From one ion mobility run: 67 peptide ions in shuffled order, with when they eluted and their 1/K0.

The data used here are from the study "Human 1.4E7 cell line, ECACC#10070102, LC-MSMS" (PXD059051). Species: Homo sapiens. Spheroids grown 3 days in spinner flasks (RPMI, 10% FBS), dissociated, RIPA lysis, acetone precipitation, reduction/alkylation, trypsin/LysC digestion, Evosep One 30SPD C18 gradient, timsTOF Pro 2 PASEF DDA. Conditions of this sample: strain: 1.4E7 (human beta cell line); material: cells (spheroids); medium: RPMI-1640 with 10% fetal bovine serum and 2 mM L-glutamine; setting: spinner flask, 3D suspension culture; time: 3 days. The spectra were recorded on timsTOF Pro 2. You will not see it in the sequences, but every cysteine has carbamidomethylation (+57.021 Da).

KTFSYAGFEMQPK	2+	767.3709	25.3	1.026
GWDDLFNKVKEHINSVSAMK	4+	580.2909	39.1	0.867
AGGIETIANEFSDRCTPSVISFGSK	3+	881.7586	37.0	0.976
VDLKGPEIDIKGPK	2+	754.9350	21.5	1.054
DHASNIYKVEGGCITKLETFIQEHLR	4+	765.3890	41.7	0.959
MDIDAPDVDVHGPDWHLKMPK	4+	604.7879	31.4	0.864
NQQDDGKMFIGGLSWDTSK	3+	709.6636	33.1	0.953
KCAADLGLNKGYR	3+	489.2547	11.3	0.815
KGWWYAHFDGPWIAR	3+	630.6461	35.3	0.873
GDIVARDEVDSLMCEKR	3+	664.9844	25.6	0.882
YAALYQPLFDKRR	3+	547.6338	25.9	0.798
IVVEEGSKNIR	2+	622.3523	10.4	0.943
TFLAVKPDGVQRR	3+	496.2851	15.8	0.782
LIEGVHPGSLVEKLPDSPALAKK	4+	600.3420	28.1	0.872
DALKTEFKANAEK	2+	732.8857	11.3	0.985
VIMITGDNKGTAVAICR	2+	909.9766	23.8	1.131
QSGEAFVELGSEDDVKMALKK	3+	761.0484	29.4	0.989
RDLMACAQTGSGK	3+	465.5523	9.7	0.758
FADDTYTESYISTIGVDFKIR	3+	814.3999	39.7	1.058
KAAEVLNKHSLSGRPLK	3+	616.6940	9.2	0.873
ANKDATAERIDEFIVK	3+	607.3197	25.7	0.874
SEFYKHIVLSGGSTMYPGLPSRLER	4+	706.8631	30.9	0.984
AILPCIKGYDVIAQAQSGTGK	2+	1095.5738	33.3	1.216
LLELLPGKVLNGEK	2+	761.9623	33.2	1.077
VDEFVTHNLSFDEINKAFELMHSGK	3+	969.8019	40.3	1.128
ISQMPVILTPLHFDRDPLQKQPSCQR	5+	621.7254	34.3	0.879
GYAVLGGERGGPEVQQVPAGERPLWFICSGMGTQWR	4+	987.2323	39.3	1.137
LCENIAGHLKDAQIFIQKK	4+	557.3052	29.4	0.817
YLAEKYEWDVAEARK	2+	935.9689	22.6	1.149
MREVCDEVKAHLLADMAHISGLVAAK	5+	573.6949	38.8	0.917
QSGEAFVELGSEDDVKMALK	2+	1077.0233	32.4	1.242
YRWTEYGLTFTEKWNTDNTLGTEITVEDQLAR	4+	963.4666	39.3	1.117
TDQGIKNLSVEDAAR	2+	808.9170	17.1	1.030
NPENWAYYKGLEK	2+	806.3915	23.7	1.026
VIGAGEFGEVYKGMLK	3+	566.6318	33.5	0.839
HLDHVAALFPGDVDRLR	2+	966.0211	28.5	1.198
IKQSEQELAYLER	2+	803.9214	21.4	1.058
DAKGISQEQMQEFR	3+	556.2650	19.2	0.806
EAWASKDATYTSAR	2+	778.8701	12.8	1.032
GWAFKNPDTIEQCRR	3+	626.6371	20.7	0.871
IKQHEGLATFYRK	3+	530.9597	12.1	0.828
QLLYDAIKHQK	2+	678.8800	17.4	0.979
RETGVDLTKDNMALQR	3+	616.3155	17.5	0.888
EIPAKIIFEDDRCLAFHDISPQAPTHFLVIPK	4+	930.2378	38.2	1.084
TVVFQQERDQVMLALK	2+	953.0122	32.8	1.217
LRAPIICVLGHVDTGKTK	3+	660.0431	28.0	0.939
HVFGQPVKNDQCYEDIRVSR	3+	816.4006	17.4	0.991
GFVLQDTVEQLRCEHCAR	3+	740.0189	30.8	0.926
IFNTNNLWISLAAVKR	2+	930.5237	40.1	1.158
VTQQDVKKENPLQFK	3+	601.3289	16.9	0.859
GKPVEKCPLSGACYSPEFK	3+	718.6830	18.9	0.876
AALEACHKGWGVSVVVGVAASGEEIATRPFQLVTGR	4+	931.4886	41.5	1.135
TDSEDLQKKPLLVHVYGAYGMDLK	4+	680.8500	30.7	0.966
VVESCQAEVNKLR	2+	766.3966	12.7	1.049
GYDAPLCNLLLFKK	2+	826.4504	38.1	1.087
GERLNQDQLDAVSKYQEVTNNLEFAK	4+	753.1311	32.7	0.972
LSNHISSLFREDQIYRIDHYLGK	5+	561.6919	33.3	0.809
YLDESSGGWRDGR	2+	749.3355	14.5	0.969
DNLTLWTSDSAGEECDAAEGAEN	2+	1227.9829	33.2	1.231
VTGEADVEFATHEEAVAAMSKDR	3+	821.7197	27.5	1.057
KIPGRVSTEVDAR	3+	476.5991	9.5	0.759
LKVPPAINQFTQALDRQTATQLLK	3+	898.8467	39.7	0.996
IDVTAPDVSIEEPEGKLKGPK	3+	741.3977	25.3	0.945
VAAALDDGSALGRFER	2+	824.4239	26.0	1.095
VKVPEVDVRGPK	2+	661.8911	15.8	0.968
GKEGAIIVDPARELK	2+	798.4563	20.4	1.120
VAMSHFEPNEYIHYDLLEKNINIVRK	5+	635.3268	33.4	0.831